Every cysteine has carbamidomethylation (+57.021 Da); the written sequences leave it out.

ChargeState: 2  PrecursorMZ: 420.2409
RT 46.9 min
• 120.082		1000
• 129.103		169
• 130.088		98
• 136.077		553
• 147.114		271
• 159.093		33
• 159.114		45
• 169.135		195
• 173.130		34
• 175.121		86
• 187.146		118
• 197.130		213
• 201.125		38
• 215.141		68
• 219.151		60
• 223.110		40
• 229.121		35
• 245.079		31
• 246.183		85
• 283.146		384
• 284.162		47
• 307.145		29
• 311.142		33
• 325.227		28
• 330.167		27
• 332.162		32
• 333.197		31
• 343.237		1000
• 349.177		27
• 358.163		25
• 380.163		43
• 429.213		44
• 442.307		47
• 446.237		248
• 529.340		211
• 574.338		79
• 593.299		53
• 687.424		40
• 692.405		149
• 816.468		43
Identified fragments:
120.082: Imm-F
129.103: y1-H2O
130.088: y1-NH3
136.077: Imm-Y
147.114: y1
169.135: int. VP-CO
197.130: int. VP
246.183: y2
283.146: a2
284.162: int. SVP
311.142: b2
325.227: y3-H2O
343.237: y3
380.163: b3-H2O
442.307: y4
529.340: y5
692.405: y6
Ranked matches:
- FYSVPVK 99%
Modified residues: none; Theoretical neutral mass: 838.4589 Da; Precursor mass error: +9.9 ppm; Bonds covered: 6 of 6; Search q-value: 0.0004
Another precursor seems to contribute: ITLDEIKPSSR/3 at m/z 420.24, with y1 175.121, b2 215.141, y4 446.237, y5 574.338, y6 687.424, y7 816.468

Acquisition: Protease: trypsin. The instrument was Orbitrap Fusion Lumos, and the fragmentation method was HCD.